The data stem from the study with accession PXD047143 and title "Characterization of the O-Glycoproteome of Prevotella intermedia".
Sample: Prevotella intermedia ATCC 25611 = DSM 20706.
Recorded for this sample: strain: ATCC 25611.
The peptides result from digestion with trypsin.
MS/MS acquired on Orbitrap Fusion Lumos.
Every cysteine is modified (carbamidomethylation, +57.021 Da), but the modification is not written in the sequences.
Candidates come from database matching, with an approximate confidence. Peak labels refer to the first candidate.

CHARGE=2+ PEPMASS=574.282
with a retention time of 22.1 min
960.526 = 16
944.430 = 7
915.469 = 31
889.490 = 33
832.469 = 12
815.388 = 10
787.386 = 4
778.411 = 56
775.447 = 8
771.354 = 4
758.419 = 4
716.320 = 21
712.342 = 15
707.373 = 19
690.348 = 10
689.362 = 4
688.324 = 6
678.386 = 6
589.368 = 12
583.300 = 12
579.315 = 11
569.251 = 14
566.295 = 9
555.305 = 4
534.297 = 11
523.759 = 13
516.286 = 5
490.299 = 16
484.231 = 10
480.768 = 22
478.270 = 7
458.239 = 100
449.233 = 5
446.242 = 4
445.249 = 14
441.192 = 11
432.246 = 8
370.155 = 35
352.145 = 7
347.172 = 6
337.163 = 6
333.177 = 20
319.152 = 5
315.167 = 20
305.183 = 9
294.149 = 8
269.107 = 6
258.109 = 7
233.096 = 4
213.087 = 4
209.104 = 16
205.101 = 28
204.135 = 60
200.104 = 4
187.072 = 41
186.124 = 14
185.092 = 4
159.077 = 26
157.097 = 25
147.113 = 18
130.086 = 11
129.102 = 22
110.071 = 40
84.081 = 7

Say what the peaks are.
147.11 [y1] | 204.14 [y2] | 333.18 [y3] | 432.25 [y4] | 579.32 [y5] | 707.37 [y6] | 778.41 [y7] | 915.47 [y8] | 458.24 [y8²⁺] | 523.76 [y9²⁺] | 233.10 [b2] | 370.16 [b3] | 441.19 [b4] | 569.25 [b5] | 716.32 [b6] | 815.39 [b7] | 944.43 [b8] | 129.10 [y1-H2O] | 130.09 [y1-NH3] | 186.12 [y2-H2O] | 315.17 [y3-H2O] | 689.36 [y6-H2O] | 690.35 [y6-NH3] | 449.23 [y8-H2O²⁺] | 352.15 [b3-H2O] | 205.10 [a2] | 688.32 [a6] | 159.08 [internal EG-CO] | 187.07 [internal EG] | 200.10 [internal AQ] | 209.10 [internal HA] | 269.11 [internal MH] | 337.16 [internal HAQ] | 347.17 [internal AQF] | 446.24 [internal AQFV] | 484.23 [internal HAQF] | 84.08 [K-NH3 immonium] | 110.07 [H immonium]

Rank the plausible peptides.
TMHAQFVEGK (99%)

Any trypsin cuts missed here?
No.